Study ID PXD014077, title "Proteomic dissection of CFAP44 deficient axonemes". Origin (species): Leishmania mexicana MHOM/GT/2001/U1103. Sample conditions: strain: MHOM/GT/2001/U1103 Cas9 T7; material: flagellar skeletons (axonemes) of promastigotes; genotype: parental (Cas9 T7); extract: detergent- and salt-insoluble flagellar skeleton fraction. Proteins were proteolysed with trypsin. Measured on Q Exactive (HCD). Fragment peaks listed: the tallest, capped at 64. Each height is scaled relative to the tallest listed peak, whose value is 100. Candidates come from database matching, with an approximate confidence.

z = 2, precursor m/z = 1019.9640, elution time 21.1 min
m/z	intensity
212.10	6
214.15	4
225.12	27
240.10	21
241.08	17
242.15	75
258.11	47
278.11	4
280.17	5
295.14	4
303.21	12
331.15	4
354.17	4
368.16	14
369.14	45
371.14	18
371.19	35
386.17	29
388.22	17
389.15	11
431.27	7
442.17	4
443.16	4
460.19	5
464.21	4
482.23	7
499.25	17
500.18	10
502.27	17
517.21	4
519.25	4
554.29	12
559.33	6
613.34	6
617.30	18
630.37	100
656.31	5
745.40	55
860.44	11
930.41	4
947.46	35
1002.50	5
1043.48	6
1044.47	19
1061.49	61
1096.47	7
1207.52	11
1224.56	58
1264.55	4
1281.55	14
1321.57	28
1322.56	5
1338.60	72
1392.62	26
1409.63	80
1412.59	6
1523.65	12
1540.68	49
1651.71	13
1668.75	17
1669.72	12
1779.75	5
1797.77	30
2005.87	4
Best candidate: IQEQMANYNSDDAQQRK (confidence 99%)
Molecular formula: C82H131N27O32S
Calculated mass: 2037.9174 Da
Mass error: -1.9 ppm
Cleavages seen: 13 of 16
Protein's organism: Leishmania mexicana
Precursor neutral mass: 2037.913 Da
Fragment annotation: 630.37 is y5 | 1409.63 is y12 | 242.15 is b2 | 1338.60 is y11 | 1061.49 is y9 | 1224.56 is y10 | 745.40 is y6 | 1540.68 is y13 | 258.11 is internal-QE | 371.19 is b3 | 947.46 is y8 | 1797.77 is y15 | 386.17 is internal-QEQ | 1321.57 is y11-NH3 | 225.12 is b2-NH3 | 1392.62 is y12-NH3 | 240.10 is internal-QE-H2O | 1044.47 is y9-NH3 | 371.14 is internal-EQM-H2O | 499.25 is b4 | 1668.75 is y14 | 368.16 is internal-QEQ-H2O | 1651.71 is y14-NH3 | 1523.65 is y13-NH3 | 303.21 is y2 | 1207.52 is y10-NH3 | 389.15 is internal-EQM | 482.23 is b4-NH3 | 431.27 is y3 | 613.34 is y5-NH3 | 559.33 is y4 | 1043.48 is y9-H2O | 1779.75 is y15-H2O | 460.19 is internal-EQMA | 278.11 is internal-NY | 214.15 is a2 | 331.15 is internal-QMA | 930.41 is y8-NH3 | 354.17 is b3-NH3 | 517.21 is internal-QEQM